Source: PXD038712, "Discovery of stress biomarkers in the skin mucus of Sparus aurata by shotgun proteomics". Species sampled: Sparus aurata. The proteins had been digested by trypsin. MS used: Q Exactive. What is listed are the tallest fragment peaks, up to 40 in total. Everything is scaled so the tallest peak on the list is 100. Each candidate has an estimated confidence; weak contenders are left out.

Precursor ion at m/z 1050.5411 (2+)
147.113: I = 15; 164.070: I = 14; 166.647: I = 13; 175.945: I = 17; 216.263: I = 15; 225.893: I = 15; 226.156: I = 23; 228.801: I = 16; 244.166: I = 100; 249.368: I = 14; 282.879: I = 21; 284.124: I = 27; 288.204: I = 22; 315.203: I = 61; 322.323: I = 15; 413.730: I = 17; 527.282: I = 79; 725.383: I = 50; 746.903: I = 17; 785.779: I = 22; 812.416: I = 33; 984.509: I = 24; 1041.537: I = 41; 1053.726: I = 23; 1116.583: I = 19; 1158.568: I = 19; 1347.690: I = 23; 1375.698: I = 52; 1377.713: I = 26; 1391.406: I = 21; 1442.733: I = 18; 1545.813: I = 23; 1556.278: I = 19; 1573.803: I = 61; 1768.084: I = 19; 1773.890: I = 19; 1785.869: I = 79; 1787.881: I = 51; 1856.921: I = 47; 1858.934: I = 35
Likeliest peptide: TARPFGGGSSVVTASPTPDAPK [fairly confident]
Modified residues: none | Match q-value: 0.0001 | From protein: PDZ and LIM domain 5b (PDLIM5, A0A671XU18) | Species: Sparus aurata | Observed mass: 2099.068 Da
What each peak is: 147.113: y1, 244.166: y2, 315.203: y3, 527.282: y5, 725.383: y7, 812.416: y8, 984.509: y10, 1116.583: b12, 1375.698: b15, 1573.803: b17, 1785.869: b19, 1856.921: b20, 226.156: y2-H2O, 1545.813: a17, 1041.537: precursor-H2O 2+, 284.124: PDA internal